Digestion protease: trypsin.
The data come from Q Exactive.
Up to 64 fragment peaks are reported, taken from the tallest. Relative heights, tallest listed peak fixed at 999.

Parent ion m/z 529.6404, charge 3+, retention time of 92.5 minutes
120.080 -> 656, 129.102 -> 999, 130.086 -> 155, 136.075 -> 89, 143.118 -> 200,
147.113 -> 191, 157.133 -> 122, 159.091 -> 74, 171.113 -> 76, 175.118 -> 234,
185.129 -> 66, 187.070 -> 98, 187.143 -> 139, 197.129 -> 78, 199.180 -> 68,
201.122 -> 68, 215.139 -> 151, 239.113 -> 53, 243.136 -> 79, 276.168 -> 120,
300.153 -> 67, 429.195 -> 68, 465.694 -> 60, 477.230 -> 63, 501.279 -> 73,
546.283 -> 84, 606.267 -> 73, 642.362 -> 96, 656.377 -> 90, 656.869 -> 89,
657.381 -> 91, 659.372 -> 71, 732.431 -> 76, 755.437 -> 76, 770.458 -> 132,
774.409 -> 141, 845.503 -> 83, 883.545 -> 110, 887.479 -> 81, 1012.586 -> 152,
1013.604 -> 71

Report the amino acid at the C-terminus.
K, that is, lysine.

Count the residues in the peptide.
The peptide is 13 residues long.

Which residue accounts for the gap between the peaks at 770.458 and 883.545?
Delta = 113.087; match: leucine or isoleucine (L/I) (residue mass 113.084).

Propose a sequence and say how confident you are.
FKDALELLRPWAK [0.99]

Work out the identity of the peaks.
y1-H2O+ 129.102, Imm-F 120.080, y1+ 147.113, y1-NH3+ 130.086, y8+ 1012.586, y6+ 770.458, b2+ 276.168, y7+ 883.545, y5+ 657.381, y11++ 656.377, Imm-W 159.091, y4+ 501.279, internal-DALE 429.195, y2-NH3+ 201.122, internal-DAL 300.153

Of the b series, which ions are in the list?
b2.

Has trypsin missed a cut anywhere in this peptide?
The sequence shows 1: after K2.

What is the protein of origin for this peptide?
Tetratricopeptide repeat protein 39B (Ttc39b, D3ZC96), residues 86 to 98.

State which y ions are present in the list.
y1, y4, y5, y6, y7, y8 and y11.